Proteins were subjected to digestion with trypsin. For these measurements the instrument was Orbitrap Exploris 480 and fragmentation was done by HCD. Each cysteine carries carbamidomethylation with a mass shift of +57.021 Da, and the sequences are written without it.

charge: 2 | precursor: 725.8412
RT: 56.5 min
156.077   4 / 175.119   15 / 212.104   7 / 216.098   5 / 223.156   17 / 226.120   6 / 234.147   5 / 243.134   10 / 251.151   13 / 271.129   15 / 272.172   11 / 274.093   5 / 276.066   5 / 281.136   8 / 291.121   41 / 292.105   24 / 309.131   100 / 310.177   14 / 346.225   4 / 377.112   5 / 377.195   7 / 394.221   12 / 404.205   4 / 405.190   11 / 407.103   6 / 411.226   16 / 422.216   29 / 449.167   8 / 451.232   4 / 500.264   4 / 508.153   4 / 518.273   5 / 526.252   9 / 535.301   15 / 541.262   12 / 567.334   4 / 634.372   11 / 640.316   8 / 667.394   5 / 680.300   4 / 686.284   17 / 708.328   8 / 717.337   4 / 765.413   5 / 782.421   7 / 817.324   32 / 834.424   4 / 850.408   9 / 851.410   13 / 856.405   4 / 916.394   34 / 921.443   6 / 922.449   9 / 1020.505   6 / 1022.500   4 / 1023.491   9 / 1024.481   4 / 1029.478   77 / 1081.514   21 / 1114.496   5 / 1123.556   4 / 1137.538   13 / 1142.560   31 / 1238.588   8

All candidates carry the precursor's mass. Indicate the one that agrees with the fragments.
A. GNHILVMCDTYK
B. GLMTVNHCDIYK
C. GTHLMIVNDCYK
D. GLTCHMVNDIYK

GNHILVMCDTYK (A). The number of matched b and y ions is 14 for A, 2 for B, 1 for C and 1 for D.

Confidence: 0.90
Marked peaks:
223.156	int(HI-CO)
251.151	int(HI)
276.066	int(CD)
281.136	a3
291.121	b3-H2O
292.105	b3-NH3
309.131	b3
310.177	y2
377.112	int(CDT)
394.221	a4
404.205	b4-H2O
405.190	b4-NH3
411.226	y3
422.216	b4
508.153	int(MCDT)
518.273	b5-NH3
526.252	y4
535.301	b5
634.372	b6
640.316	y10^2+
686.284	y5
717.337	p-NH3^2+
765.413	b7
817.324	y6
916.394	y7
1029.478	y8
1142.560	y9
Probably co-isolated: NPTNTAGLNDFER, charge 2, m/z 724.84; its peaks: y1 175.119, b2 212.104, y3 451.232, y5 680.300, y7 850.408, y8 921.443, y9 1022.500